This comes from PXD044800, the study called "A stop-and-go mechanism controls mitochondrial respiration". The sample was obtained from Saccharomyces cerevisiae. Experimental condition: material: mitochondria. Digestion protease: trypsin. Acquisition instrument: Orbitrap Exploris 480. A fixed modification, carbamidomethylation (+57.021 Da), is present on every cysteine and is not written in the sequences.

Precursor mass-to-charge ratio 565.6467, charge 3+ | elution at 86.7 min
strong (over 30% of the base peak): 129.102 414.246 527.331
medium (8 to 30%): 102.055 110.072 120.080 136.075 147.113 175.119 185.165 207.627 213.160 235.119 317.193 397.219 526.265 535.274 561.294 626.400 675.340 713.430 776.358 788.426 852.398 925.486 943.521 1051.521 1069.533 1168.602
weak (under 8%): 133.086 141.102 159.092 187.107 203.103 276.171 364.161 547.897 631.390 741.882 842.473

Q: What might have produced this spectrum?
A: FKPHELTESVLPAAR - 98%

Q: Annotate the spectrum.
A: [(102.055, "imm. E"), (110.072, "imm. H"), (120.080, "imm. F"), (175.119, "y1"), (185.165, "int(VL-CO)"), (187.107, "int(SV)"), (207.627, "y4(2+)"), (213.160, "int(VL)"), (235.119, "int(PH)"), (276.171, "b2"), (317.193, "y3"), (364.161, "int(PHE)"), (397.219, "y4-NH3"), (414.246, "y4"), (526.265, "b9-H2O(2+)"), (527.331, "y5"), (535.274, "b9(2+)"), (626.400, "y6"), (713.430, "y7"), (842.473, "y8"), (943.521, "y9"), (1051.521, "b9-H2O"), (1069.533, "b9"), (1168.602, "b10")]

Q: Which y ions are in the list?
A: y1, y3, y4, y5, y6, y7, y8 and y9.

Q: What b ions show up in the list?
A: b2, b9 and b10.

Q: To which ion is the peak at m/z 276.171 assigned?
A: The signal at m/z 276.171 is annotated b2: the first 2 residues (FK), charge 1+.

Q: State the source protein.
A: Cytochrome b-c1 complex subunit 2, mitochondrial (QCR2, P07257), residues 114 to 128.